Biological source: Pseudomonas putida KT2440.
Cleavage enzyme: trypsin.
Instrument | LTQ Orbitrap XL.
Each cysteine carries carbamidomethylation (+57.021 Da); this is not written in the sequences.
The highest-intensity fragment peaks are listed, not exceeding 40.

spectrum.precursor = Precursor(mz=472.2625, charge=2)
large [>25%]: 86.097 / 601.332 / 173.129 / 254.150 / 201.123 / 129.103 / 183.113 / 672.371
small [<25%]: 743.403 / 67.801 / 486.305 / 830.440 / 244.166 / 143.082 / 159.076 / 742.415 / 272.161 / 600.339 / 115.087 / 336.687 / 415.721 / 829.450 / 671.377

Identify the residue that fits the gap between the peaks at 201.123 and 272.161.
The residue mass of alanine (A) is 71.037, which matches the gap of 71.038.

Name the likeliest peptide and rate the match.
LSAAN[+0.9840]GGKPK
Match confidence: 98%
Close rivals: nothing close

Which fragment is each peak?
mz,ion
244.17,y2
486.31,y5
601.33,y6
672.37,y7
336.69,y7++
743.40,y8
830.44,y9
415.72,y9++
201.12,b2
272.16,b3
129.10,y1-H2O
183.11,b2-H2O
254.15,b3-H2O
173.13,a2
115.09,internal AA-CO
143.08,internal AA
159.08,internal SA
86.10,imm. L/I

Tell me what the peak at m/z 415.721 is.
The peak at m/z 415.721 comes from y9++, that is, the last 9 residues (SAANGGKPK), charge 2+.

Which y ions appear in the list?
y2, y5, y6, y7, y8 and y9.